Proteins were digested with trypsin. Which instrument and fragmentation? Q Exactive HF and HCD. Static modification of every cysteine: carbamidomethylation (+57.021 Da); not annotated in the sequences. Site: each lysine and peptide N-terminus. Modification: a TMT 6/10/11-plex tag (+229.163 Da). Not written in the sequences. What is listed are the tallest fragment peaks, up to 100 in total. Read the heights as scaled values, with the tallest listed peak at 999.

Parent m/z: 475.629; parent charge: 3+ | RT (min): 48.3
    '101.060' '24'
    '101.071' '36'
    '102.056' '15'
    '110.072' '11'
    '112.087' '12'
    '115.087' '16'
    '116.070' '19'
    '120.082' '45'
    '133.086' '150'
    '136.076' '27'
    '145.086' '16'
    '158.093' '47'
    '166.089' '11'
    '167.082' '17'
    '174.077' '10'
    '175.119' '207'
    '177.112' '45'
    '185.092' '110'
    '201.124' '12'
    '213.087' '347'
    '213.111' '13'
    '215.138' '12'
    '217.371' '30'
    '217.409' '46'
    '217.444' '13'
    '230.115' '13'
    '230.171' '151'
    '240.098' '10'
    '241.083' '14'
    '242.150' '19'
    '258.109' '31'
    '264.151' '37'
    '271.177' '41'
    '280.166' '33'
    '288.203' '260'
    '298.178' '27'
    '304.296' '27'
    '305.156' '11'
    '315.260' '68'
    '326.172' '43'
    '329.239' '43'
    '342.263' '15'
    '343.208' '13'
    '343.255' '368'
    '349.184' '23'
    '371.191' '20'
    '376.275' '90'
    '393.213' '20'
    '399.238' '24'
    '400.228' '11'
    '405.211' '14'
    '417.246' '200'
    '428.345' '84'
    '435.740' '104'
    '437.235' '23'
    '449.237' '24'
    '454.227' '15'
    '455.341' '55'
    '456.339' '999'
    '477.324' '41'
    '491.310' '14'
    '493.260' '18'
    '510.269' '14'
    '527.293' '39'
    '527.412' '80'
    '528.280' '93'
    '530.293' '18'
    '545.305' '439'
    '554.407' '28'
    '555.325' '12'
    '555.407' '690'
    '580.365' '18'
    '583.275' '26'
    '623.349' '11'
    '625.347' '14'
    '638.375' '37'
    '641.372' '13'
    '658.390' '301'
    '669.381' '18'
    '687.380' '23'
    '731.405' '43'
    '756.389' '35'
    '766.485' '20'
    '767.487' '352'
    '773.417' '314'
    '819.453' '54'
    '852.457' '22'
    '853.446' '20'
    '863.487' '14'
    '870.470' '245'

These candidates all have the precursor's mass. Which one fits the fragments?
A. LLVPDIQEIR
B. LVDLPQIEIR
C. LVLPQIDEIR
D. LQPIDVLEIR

Result: A, LLVPDIQEIR. Matches among the b and y ions: 12 for A, 6 for B, 8 for C and 4 for D.

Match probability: 99%
Assigned peaks: Q immonium = 101.07, E immonium = 102.06, R-NH3 immonium = 112.09, y1-NH3 = 158.09, y1 = 175.12, int PD-CO = 185.09, int PD = 213.09, int QE-CO = 230.12, whole tag = 230.17, int QE-H2O = 240.10, int IQ = 242.15, int QE = 258.11, y4-H2O^2 = 264.15, y2-NH3 = 271.18, y2 = 288.20, a1 = 315.26, int PDI = 326.17, b1 = 343.26, int IQE = 371.19, y3-H2O = 399.24, y3 = 417.25, a2 = 428.35, y7^2 = 435.74, int PDIQ = 454.23, b2 = 456.34, y4-H2O = 527.29, a3 = 527.41, y4-NH3 = 528.28, y4 = 545.31, b3 = 555.41, int PDIQE = 583.28, y5 = 658.39, y6-NH3 = 756.39, b5 = 767.49, y6 = 773.42, y7-H2O = 852.46, y7-NH3 = 853.45, y7 = 870.47